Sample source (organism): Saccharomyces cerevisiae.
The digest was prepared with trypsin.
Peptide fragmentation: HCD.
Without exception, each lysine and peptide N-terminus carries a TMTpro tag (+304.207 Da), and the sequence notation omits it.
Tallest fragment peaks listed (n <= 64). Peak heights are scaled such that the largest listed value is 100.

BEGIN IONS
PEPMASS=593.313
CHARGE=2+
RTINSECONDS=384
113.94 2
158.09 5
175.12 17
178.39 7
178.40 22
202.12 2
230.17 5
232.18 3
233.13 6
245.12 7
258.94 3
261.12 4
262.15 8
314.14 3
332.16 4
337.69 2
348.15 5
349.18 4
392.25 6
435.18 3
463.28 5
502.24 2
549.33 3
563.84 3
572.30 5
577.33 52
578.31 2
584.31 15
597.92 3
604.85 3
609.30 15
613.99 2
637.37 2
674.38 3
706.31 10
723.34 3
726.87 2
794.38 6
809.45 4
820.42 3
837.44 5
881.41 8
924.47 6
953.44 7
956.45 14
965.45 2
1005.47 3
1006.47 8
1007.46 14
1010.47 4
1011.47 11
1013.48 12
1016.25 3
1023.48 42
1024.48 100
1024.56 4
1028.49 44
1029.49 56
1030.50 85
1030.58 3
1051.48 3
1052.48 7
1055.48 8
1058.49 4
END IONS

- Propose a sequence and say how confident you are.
  SANPYSSR
Match confidence: firm

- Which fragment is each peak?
  y1 = 175.12, y2 = 262.15, y3 = 349.18, y5 = 609.30, y6 = 723.34, y7 = 794.38, b1 = 392.25, b2 = 463.28, b3 = 577.33, b4 = 674.38, b5 = 837.44, b6 = 924.47, y1-17 = 158.09, y2-17 = 245.12, y3-17 = 332.16, y6-17 = 706.31, b5-17 = 820.42, a3 = 549.33, a5 = 809.45, p-18(2+) = 584.31, internal-PYS = 348.15, internal-PYSS = 435.18